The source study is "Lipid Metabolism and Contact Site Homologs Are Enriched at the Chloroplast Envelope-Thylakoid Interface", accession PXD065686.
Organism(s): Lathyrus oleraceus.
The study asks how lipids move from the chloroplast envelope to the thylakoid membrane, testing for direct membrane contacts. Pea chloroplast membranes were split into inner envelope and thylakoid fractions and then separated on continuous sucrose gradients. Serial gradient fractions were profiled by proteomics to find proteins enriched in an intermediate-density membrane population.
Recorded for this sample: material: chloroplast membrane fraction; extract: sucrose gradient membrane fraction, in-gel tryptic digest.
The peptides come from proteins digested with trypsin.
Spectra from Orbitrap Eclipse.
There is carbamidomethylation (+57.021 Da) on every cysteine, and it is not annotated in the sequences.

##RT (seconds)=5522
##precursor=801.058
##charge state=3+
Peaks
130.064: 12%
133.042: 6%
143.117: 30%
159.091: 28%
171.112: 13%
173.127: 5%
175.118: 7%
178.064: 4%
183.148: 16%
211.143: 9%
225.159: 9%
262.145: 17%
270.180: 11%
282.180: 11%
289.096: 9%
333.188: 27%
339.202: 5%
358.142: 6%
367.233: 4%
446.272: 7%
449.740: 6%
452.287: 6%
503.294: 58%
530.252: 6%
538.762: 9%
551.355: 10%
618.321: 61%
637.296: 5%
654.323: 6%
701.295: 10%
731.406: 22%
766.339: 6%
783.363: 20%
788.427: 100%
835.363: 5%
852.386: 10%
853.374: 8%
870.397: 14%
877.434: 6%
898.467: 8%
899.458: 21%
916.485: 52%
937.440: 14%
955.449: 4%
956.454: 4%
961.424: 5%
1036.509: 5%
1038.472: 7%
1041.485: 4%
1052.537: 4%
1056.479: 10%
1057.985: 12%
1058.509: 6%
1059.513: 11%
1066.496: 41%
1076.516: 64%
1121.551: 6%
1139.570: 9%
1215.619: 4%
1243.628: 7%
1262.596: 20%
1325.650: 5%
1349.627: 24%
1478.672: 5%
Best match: GLVPLAGSNNESWCQGLDGLASR - 99%
Modifications: only the fixed ones; Molecular formula: C101H161N31O35S; Calculated monoisotopic mass: 2400.1492 Da; Explained intensity: 77%
Annotation:
175.12 y_1
333.19 y_3
446.27 y_4
503.29 y_5
618.32 y_6
731.41 y_7
788.43 y_8
916.49 y_9
1076.52 y_10
538.76 y_10^2
1262.60 y_11
1349.63 y_12
1478.67 y_13
961.42 y_18^2
1066.50 y_20^2
171.11 b_2
270.18 b_3
367.23 b_4
551.36 b_6
1052.54 b_11
1139.57 b_12
1325.65 b_13
898.47 y_9-H2O
899.46 y_9-NH3
449.74 y_9-H2O^2
1058.51 y_10-H2O
530.25 y_10-NH3^2
1057.99 y_20-NH3^2
1121.55 b_12-H2O
143.12 a_2
183.15 PL-CO internal
211.14 PL internal
282.18 PLA internal
289.10 CQ internal
339.20 PLAG internal
133.04 immonium C(cam)
159.09 immonium W